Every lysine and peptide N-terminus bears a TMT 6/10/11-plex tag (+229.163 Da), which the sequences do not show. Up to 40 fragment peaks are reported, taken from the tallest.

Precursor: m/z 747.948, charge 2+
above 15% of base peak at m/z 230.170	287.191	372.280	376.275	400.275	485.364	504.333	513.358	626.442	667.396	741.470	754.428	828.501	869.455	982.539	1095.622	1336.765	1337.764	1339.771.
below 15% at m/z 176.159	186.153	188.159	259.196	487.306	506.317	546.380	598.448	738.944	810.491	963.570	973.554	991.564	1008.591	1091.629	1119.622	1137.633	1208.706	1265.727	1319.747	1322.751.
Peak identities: 376.275 y_1+, 504.333 y_2+, 667.396 y_3+, 754.428 y_4+, 869.455 y_5+, 982.539 y_6+, 1095.622 y_7+, 1208.706 y_8+, 287.191 b_1+, 400.275 b_2+, 513.358 b_3+, 626.442 b_4+, 741.470 b_5+, 828.501 b_6+, 991.564 b_7+, 1119.622 b_8+, 487.306 y_2-NH3+, 810.491 b_6-H2O+, 973.554 b_7-H2O+, 259.196 a_1+, 372.280 a_2+, 485.364 a_3+, 598.448 a_4+, 963.570 a_7+, 1091.629 a_8+, 738.944 precursor-H2O++, 230.170 tag ion
Call: GLILDSYQK (99%)
Modified residues: only the fixed ones; Calculated monoisotopic mass: 1493.8859 Da; Cleavages seen: 8 of 8; Protein match: Presequence protease, mitochondrial (CG3107, Q9V9E3); Taxon: Drosophila melanogaster; Order taken from the database: none

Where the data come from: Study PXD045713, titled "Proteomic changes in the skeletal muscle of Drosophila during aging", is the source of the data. The material is from Drosophila melanogaster. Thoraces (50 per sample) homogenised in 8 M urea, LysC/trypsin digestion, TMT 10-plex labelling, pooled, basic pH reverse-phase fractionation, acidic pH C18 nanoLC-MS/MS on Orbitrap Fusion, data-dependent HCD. Sample details: run type: fraction series; strain: w1118; material: thorax (skeletal muscle), male; mixed conditions: age 1 week and 8 weeks; fraction: 4. Enzyme: trypsin. Acquired on Orbitrap Fusion with HCD.